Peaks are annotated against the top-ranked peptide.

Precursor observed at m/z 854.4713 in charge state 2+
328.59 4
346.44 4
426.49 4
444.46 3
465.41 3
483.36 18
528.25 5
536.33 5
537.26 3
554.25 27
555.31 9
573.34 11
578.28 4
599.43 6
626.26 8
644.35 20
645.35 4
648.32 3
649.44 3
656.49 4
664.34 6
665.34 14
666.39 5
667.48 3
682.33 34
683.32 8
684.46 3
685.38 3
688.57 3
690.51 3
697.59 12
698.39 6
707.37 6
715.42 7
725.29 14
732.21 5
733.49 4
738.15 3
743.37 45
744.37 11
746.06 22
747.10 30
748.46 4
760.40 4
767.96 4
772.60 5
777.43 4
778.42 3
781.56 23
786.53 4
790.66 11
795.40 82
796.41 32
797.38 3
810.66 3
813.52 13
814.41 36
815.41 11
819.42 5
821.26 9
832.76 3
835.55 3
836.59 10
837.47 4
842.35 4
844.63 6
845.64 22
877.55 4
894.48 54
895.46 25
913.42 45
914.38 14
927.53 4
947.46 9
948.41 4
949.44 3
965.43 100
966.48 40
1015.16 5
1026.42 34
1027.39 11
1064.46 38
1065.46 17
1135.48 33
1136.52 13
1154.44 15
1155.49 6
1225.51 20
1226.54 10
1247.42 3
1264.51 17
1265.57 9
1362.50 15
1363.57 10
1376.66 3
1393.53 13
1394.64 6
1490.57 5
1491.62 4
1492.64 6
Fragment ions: {"y5": 554.25, "y6": 682.33, "y7": 795.40, "y8": 894.48, "y9": 965.43, "y10": 1064.46, "y11": 1135.48, "y12": 1264.51, "y13": 1393.53, "y13 2+": 697.59, "y14": 1492.64, "y14 2+": 747.10, "b5": 573.34, "b6": 644.35, "b7": 743.37, "b8": 814.41, "b9": 913.42, "b10": 1026.42, "b11": 1154.44, "b12": 1225.51, "b13": 1362.50, "b14 2+": 746.06, "b15 2+": 781.56, "y6-H2O": 664.34, "y6-NH3": 665.34, "y7-H2O": 777.43, "y13-NH3": 1376.66, "b6-H2O": 626.26, "b7-H2O": 725.29, "a7": 715.42, "y4 or y9 2+": 483.36, "precursor-H2O 2+": 845.64, "b6 M+1": 645.35, "y6-NH3 M+1": 666.39, "y6 M+1": 683.32, "b7 M+1": 744.37, "y7 M+1": 796.41, "b8 M+1": 815.41, "b9 M+1": 914.38, "y9 M+1": 966.48, "b10 M+1": 1027.39, "y10 M+1": 1065.46, "b11 M+1": 1155.49, "b12 M+1": 1226.54, "y12 M+1": 1265.57, "b13 M+1": 1363.57, "y13 M+1": 1394.64}
Possible peptides:
- SKVEEAVAVLQAHQAK (confident, 99%)
PTMs: none | Elemental formula: C74H126N22O24 | Theoretical neutral mass: 1706.9315 Da | Explained intensity: 79% | Protein: Polyadenylate-binding protein (BEMITA_LOCUS9316, A0A9P0F645) | Taxon: Bemisia tabaci | Measured neutral mass: 1706.928 Da | Residues whose order the peaks leave open: S1-K2

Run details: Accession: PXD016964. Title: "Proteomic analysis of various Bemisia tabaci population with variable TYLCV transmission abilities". Taxonomy: Bemisia tabaci. Recorded for this sample: material: whole adult insects; medium: cotton seedlings. The peptides come from proteins digested with trypsin. Mass spectrometer: LTQ Orbitrap Velos. Fragments were measured at unit resolution, so match them within 0.5 m/z.